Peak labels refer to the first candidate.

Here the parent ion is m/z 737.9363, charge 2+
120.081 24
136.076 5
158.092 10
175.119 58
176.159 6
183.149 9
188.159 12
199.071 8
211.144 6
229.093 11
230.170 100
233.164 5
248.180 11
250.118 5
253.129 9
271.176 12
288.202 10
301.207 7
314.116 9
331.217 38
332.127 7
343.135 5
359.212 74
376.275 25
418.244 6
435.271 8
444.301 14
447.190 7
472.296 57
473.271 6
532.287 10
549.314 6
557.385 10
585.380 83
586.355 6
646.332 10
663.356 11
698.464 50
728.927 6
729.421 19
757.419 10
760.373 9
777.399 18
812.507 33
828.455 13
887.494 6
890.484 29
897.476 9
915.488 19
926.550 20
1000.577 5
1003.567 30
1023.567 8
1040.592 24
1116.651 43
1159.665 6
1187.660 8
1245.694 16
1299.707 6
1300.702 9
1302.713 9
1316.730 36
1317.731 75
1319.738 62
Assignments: {"y1 +R": 175.119, "y2 +L": 288.202, "y3 +F": 435.271, "y4 +N": 549.314, "y5 +N": 663.356, "y6 +N": 777.399, "y7 +L": 890.484, "y8 +L": 1003.567, "y9 +L": 1116.651, "b1 +(tmt)-E": 359.212, "b2 +L": 472.296, "b3 +L": 585.380, "b4 +L": 698.464, "b5 +N": 812.507, "b6 +N": 926.550, "b7 +N": 1040.592, "b8 +F": 1187.660, "y1-NH3": 158.092, "y2-NH3": 271.176, "y3-NH3": 418.244, "y4-NH3": 532.287, "y5-NH3": 646.332, "y6-NH3": 760.373, "b7-NH3": 1023.567, "a1": 331.217, "a2": 444.301, "a3": 557.385, "a8": 1159.665, "prec-H2O 2+": 728.927, "prec-NH3 2+": 729.421, "NN internal": 229.093, "NNN internal": 343.135, "F immonium": 120.081, "cleaved tag": 230.170}
Assignment: (tmt)-ELLLNNNFLR - high, 99%
Elemental formula: C64[13C]4H112N17[15N]O18 | Monoisotopic mass: 1473.8507 Da | Share of listed intensity explained: 67% | Backbone bonds with an ion: 9 of 9 | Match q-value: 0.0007 | Protein: poly(A)-specific ribonuclease (twin, Q8IMX1) | Position in protein: 124-133 | Order not shown by the fragments: none

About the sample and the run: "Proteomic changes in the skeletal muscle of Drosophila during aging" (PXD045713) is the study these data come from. The origin of the sample is Drosophila melanogaster. Thoraces (50 per sample) homogenised in 8 M urea, LysC/trypsin digestion, TMT 10-plex labelling, pooled, basic pH reverse-phase fractionation, acidic pH C18 nanoLC-MS/MS on Orbitrap Fusion, data-dependent HCD. Sample conditions: run type: fraction series; strain: w1118; material: thorax (skeletal muscle), male; mixed conditions: age 1 week and 8 weeks; fraction: 7. The digestion used trypsin. The fragmentation method was HCD, and the measurements were made on Orbitrap Fusion.